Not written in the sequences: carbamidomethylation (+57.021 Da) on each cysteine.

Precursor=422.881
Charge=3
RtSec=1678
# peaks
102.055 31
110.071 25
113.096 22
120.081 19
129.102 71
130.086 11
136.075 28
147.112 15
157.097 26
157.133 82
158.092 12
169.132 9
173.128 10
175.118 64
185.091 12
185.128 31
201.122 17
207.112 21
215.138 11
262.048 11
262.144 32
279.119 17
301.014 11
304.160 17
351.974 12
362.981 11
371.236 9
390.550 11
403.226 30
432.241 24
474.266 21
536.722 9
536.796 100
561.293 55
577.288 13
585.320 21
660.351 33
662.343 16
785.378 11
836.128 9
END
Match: AYKDVESAVER, probability 0.99
Modifications: none
Molecular formula: C54H87N15O20
Theoretical neutral mass: 1265.6252 Da
Bonds covered: 6 of 10
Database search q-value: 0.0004
Protein match: Uncharacterized protein (NITMOv2_0683, A0A0K2G8D9)
Position in protein: 8-18
Fragment ions: y1 at 175.118, y2 at 304.160, y3 at 403.226, y4 at 474.266, y5 at 561.293, b5 at 577.288, y1-17 at 158.092, a2 at 207.112, imm. E at 102.055, imm. Y at 136.075

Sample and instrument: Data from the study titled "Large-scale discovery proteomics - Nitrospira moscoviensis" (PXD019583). Material from Nitrospira moscoviensis was analysed. Proteolysis: trypsin. Spectra from Q Exactive.